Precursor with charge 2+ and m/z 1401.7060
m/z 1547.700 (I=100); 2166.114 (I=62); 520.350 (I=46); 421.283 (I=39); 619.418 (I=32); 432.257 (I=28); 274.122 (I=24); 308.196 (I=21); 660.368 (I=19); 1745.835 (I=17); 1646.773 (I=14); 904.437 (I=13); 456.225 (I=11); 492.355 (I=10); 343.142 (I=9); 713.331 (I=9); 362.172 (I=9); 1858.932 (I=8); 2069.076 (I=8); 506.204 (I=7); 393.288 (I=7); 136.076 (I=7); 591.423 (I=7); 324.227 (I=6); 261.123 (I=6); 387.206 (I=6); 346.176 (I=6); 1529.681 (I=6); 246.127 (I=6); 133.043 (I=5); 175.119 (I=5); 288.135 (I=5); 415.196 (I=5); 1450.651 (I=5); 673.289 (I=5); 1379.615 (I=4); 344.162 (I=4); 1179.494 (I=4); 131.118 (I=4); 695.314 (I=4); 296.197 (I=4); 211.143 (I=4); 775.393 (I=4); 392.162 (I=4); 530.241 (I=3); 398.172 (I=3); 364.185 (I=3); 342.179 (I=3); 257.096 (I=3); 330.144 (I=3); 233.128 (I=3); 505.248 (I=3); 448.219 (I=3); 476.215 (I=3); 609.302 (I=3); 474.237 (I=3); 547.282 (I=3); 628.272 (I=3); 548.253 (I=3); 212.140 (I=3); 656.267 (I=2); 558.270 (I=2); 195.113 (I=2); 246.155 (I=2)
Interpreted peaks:
133.04 C(cam) immonium
136.08 Y immonium
175.12 y1+
195.11 int(PP)
211.14 int(PL)
233.13 int(YP-CO)
246.13 a2+
246.16 y2+
261.12 int(YP)
274.12 b2+
296.20 int(VVP)
308.20 int(PPL)
324.23 int(PLL)
346.18 int(LSY-H2O)
364.19 int(LSY)
387.21 b3+
421.28 int(PPLL)
432.26 y4+
456.23 b4-H2O+
474.24 b4+
520.35 int(PPLLV)
547.28 y5+
619.42 int(PPLLVV)
660.37 y6+
775.39 y7+
904.44 y8+
1179.49 y10+
1379.62 y12+
1450.65 y13+
1529.68 y14-H2O+
1547.70 y14+
1646.77 y15+
1745.84 y16+
1858.93 y17+
2069.08 y19+
2166.11 y20+
Candidates, best first:
- LC[+57.0215]LSYPPLLVVPASIC[+57.0215]DEDLDSVAR (0.99)
Chemical formula: C123H200N30O40S2
Monoisotopic mass: 2801.3980 Da
Precursor mass error: -0.2 ppm
Share of listed intensity explained: 81%
Bonds covered: 19 of 24
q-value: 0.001
Organism: Spodoptera frugiperda
Order taken from the database: L1-C2, P7-L8, S14-I15, C16-D17, S22-V23

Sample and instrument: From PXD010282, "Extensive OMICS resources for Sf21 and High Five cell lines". Species listed for the study: Spodoptera frugiperda and Trichoplusia ni. Proteins were proteolysed with trypsin. The software merged each recognised isotope cluster into one peak at charge 1.